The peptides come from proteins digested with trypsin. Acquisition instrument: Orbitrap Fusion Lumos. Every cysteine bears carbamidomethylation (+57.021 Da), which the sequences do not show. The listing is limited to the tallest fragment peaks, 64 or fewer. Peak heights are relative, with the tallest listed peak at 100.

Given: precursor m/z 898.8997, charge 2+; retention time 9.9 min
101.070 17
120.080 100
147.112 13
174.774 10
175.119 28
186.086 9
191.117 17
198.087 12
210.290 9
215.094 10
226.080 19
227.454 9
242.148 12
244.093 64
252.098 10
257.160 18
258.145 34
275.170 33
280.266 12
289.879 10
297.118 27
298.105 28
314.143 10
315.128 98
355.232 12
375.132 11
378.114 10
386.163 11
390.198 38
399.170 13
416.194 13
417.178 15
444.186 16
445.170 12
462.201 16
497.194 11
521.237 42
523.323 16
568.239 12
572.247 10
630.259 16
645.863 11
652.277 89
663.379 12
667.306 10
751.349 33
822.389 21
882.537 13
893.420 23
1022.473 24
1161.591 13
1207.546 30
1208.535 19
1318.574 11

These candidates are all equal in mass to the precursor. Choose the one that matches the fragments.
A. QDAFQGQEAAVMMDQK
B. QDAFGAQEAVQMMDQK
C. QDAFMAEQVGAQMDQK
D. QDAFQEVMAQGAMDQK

A

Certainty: confident
Fragment matches:
a1: 101.070
immonium F: 120.080
y1: 147.112
internal-QG: 186.086
b2-H2O: 226.080
internal-AAV: 242.148
b2: 244.093
y2-H2O: 257.160
y2-NH3: 258.145
y2: 275.170
b3-H2O: 297.118
b3-NH3: 298.105
internal-QGQ: 314.143
b3: 315.128
internal-MDQ: 375.132
internal-MMD: 378.114
internal-GQEA: 386.163
y3: 390.198
b4-H2O: 444.186
b4-NH3: 445.170
b4: 462.201
y4: 521.237
b5-H2O: 572.247
b6-NH3: 630.259
y5: 652.277
y6: 751.349
y7: 822.389
y8: 893.420
y9: 1022.473
y11: 1207.546
y12-NH3: 1318.574